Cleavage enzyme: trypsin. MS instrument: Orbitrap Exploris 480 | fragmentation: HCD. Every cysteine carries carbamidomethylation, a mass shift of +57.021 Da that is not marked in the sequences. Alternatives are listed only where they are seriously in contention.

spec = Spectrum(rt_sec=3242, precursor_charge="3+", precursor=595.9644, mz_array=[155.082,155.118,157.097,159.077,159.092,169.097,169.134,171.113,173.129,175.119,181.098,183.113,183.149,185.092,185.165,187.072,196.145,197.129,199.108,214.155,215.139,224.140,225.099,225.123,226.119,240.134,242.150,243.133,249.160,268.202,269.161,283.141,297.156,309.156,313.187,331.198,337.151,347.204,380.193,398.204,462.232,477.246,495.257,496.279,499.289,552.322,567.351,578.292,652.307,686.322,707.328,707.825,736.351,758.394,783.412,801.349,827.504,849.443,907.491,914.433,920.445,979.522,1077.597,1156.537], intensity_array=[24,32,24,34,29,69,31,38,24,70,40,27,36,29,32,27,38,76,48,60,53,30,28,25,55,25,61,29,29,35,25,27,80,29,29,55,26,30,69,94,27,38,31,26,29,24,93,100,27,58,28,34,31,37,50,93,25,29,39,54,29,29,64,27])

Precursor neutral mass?
1784.871 Da, from (m/z − 1.00728) × 3.

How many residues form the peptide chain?
15 residues long.

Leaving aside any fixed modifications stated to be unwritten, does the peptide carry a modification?
The answer is no.

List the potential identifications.
1. QLIQFNQLDSHDTAR	0.90

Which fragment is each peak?
175.119 y1 +R; 347.204 y3 +TA; 462.232 y4 +D; 686.322 y6 +SH; 801.349 y7 +D; 914.433 y8 +L; 1156.537 y10 +NQ; 652.307 y11++ +F; 242.150 b2 +QL; 707.328 y12-H2O++; 707.825 y12-NH3++; 224.140 b2-H2O; 225.123 b2-NH3; 214.155 a2

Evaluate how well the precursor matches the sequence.
Calculation gives m/z 595.9675, hence an error of -5.1 ppm.

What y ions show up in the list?
y1, y3, y4, y6, y7, y8, y10 and y11.

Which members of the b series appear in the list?
b2.

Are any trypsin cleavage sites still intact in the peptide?
No.